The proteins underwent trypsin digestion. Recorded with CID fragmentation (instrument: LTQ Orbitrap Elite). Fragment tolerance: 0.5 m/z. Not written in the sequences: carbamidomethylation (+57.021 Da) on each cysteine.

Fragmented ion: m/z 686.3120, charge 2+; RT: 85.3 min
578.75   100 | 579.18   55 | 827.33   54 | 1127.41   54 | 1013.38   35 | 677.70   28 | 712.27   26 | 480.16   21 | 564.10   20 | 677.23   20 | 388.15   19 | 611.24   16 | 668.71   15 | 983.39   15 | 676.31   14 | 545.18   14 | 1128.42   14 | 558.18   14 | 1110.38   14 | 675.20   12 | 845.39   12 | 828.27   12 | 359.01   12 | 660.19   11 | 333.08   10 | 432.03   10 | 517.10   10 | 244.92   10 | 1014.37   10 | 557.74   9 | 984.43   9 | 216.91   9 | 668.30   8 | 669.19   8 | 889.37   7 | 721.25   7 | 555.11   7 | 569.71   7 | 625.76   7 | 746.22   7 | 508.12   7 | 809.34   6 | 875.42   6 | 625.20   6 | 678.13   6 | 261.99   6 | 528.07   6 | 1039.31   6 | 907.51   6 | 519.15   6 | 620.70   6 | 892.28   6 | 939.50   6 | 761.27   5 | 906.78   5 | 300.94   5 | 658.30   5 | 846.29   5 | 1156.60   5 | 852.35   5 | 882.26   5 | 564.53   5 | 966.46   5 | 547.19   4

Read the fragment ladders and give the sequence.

Precursor: m/z 686.3120; charge: 2+; neutral mass: 1370.609 Da.

Here is the y series, read from the C-terminus and starting from water plus a proton (19.018):
y2 261.99: +242.97 = maybe D + K/Q, or E + N, or G + W, or R + S; order not shown
y3 333.08: +71.09 = A
y4 480.16: +147.08 = F
y5 611.24: +131.08 = M
y6 712.27: +101.03 = T
y7 827.33: +115.06 = D
y8 1013.38: +186.05 = W
y9 1127.41: +114.03 = N
End of the y ladder to MH+: 244.21 = maybe D + E, or F + P, or L/I + M, or M(+15.99) + P; order not shown

b series | from N-terminus | start H+ (1.007):
b2 244.92: +243.91 = maybe D + E, or F + P, or L/I + M, or M(+15.99) + P; order not shown
b3 359.01: +114.09 = N
b4 545.18: +186.17 = W
b5 660.19: +115.01 = D
b6 761.27: +101.08 = T
b7 892.28: +131.01 = M
b8 1039.31: +147.03 = F
b9 1110.38: +71.07 = A
Beyond the last b ion, up to the whole peptide (MH+, less water): 243.23 = maybe D + K/Q, or E + N, or G + W, or R + S; order not shown

The steps fix (243.91 Da)NWDTMFA(242.97 Da), where a mass stands for residues that they leave open.

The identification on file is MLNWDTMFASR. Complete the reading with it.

ML accounts for the 243.91 gap (calc. 244.125).
SR accounts for the 242.97 gap (calc. 243.133).
Whole peptide: calculated 1370.611 Da, measured 1370.609.

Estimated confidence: 0.99
Identified fragments: 261.99 [y2], 333.08 [y3], 480.16 [y4], 611.24 [y5], 712.27 [y6], 827.33 [y7], 1013.38 [y8], 1127.41 [y9], 564.10 [y9++], 620.70 [y10++], 244.92 [b2], 359.01 [b3], 545.18 [b4], 660.19 [b5], 761.27 [b6], 892.28 [b7], 1039.31 [b8], 1110.38 [b9], 809.34 [y7-H2O], 528.07 [b4-NH3], 216.91 [a2], 517.10 [a4], 677.23 [p-H2O++], 828.27 [y7 13C], 1014.37 [y8 13C], 1128.42 [y9 13C]